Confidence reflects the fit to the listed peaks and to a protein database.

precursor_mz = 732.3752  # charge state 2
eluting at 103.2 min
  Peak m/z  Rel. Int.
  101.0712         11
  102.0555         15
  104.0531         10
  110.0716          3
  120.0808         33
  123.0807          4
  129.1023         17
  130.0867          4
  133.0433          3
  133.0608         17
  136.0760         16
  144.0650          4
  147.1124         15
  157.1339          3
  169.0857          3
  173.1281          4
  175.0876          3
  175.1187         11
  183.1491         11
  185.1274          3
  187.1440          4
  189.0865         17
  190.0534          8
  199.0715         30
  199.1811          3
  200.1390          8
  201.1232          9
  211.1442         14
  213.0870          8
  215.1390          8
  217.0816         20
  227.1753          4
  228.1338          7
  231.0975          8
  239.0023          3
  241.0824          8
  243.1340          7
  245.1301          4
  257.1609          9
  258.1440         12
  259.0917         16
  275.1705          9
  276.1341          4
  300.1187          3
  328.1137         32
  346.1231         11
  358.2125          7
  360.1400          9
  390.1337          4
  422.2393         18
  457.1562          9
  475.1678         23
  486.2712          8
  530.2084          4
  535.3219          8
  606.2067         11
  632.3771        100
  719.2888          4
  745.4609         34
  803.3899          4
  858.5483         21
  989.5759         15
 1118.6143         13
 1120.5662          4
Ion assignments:
mz,ion
147.1124,y_1
275.1705,y_2
422.2393,y_3
535.3219,y_4
632.3771,y_5
745.4609,y_6
858.5483,y_7
989.5759,y_8
1118.6143,y_9
217.0816,b_2
346.1231,b_3
475.1678,b_4
606.2067,b_5
719.2888,b_6
129.1023,y_1-H2O
130.0867,y_1-NH3
257.1609,y_2-H2O
258.1440,y_2-NH3
199.0715,b_2-H2O
328.1137,b_3-H2O
457.1562,b_4-H2O
189.0865,a_2
183.1491,internal LP-CO
199.1811,internal LL-CO
211.1442,internal LP
213.0870,internal TE-H2O
227.1753,internal LL
231.0975,internal TE
241.0824,internal EE-H2O
245.1301,internal ML
259.0917,internal EE
276.1341,internal FQ
358.2125,internal MLL
360.1400,internal TEE
390.1337,internal EEM
486.2712,internal PLFQ
101.0712,immonium Q
102.0555,immonium E
104.0531,immonium M
120.0808,immonium F
Leading candidate: DTEEMLLPLFQK
Match probability: 0.99
Calculated monoisotopic mass: 1462.7378 Da
Precursor error: -1.3 ppm
Share of listed intensity explained: 81%
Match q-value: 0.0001
Source protein: Uncharacterized protein (GL50803_0022543, A8BCJ6)
Residues: 676-687
Precursor neutral mass: 1462.736 Da
Order not fixed by the main ion series: D1-T2

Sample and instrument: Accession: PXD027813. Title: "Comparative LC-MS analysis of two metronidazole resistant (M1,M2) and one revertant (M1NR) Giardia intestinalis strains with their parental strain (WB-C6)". Species sampled: Giardia lamblia ATCC 50803. Recorded for this sample: material: trophozoite cells; medium: TYI-S-33; strain: WB-C6; genotype: parental, metronidazole sensitive. Enzyme: trypsin. Instrument: Q Exactive Plus (fragmentation by HCD).